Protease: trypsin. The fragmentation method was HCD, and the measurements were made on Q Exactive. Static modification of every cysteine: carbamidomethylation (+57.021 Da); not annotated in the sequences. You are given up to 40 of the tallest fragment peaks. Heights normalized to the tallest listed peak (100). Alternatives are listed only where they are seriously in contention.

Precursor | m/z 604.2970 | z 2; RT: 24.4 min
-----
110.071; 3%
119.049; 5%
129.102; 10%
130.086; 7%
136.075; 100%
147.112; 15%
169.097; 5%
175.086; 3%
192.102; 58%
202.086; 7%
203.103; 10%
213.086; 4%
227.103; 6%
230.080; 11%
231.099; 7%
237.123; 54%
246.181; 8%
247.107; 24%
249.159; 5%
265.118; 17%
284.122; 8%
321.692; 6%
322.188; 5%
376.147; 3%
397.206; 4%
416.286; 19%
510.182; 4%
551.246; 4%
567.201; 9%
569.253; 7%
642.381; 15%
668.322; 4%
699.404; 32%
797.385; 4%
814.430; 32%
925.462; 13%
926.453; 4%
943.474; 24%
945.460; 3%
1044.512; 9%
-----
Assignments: 147.112 (y1 +K), 246.181 (y2 +V), 416.286 (y4 +GL), 642.381 (y6 +PE), 321.692 (y6++), 699.404 (y7 +G), 814.430 (y8 +N[Deamidated]), 943.474 (y9 +E), 1044.512 (y10 +T), 265.118 (b2 +YT), 129.102 (y1-H2O), 130.086 (y1-NH3), 925.462 (y9-H2O), 926.453 (y9-NH3), 247.107 (b2-H2O), 376.147 (b3-H2O), 237.123 (a2), 203.103 (int TE-CO), 213.086 (int TE-H2O), 227.103 (int PE), 231.099 (int TE), 284.122 (int GPE), 397.206 (int PEGL), 136.075 (Y immonium)
Leading candidate: YTEN[Deamidated]GPEGLVK 99%
Theoretical neutral mass: 1206.5768 Da; Mass error: +2.2 ppm; Bond coverage: 8 of 10; Neutral mass: 1206.579 Da; Order not shown by the fragments: P6-E7, G8-L9